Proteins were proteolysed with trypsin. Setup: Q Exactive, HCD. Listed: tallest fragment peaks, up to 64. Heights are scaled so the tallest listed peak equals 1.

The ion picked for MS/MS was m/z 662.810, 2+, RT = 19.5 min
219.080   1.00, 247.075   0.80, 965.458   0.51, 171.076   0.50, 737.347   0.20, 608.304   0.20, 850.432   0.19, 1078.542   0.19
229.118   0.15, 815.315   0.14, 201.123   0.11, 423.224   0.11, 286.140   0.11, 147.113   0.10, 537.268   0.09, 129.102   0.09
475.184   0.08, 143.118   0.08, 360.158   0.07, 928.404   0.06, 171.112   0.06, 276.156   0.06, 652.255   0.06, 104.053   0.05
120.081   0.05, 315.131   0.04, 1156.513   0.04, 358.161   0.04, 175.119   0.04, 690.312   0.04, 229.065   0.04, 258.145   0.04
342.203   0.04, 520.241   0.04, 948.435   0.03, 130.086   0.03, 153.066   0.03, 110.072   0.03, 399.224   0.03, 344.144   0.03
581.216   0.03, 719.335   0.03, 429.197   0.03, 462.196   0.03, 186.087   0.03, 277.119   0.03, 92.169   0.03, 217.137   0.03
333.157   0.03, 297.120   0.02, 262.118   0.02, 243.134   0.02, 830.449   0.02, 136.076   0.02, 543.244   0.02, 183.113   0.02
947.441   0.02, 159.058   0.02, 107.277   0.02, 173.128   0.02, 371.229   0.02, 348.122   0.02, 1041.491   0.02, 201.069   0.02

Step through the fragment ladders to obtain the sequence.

Converting the precursor at m/z 662.810 (2+) to neutral mass gives 1323.605 Da.

Here is the y series, read from the C-terminus and starting from water plus a proton (19.018):
y1 147.113: +128.095 = K
y2 276.156: +129.043 = E
y3 423.224: +147.068 = F
y4 537.268: +114.044 = N
y5 608.304: +71.036 = A
y6 737.347: +129.043 = E
y7 850.432: +113.085 = L/I
y8 965.458: +115.026 = D
y9 1078.542: +113.084 = L/I
From the final y ion to the whole peptide (MH+): 246.07 = perhaps D + M (order unknown)

The b series goes from the N-terminus, and its starting value is a proton (1.007):
b2 247.075: +246.068 = perhaps D + M (order unknown)
b3 360.158: +113.083 = L/I
b4 475.184: +115.026 = D

Reading, N- to C-terminus: [246.068 Da]LDLEANFEK (unresolved stretches are given as masses). L stands for leucine or isoleucine, which have the same mass.

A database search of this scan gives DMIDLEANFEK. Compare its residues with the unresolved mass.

246.068 = DM (calculated 246.067)
Calculated mass 1323.602 Da; observed 1323.605 Da.

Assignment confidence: very strong, 99%
Explained peaks: 147.113 (y1 +K); 276.156 (y2 +E); 423.224 (y3 +F); 537.268 (y4 +N); 608.304 (y5 +A); 737.347 (y6 +E); 850.432 (y7 +L); 965.458 (y8 +D); 1078.542 (y9 +I); 247.075 (b2 +DM); 360.158 (b3 +I); 475.184 (b4 +D); 129.102 (y1-H2O); 130.086 (y1-NH3); 258.145 (y2-H2O); 520.241 (y4-NH3); 719.335 (y6-H2O); 947.441 (y8-H2O); 948.435 (y8-NH3); 229.065 (b2-H2O); 219.080 (a2); 186.087 (internal AN); 201.123 (internal ID-CO); 229.118 (internal ID); 243.134 (internal LE); 262.118 (internal NF); 277.119 (internal FE); 297.120 (internal EAN-H2O); 315.131 (internal EAN); 333.157 (internal ANF); 342.203 (internal IDL); 358.161 (internal DLE); 429.197 (internal DLEA); 462.196 (internal EANF); 104.053 (M immonium); 120.081 (F immonium)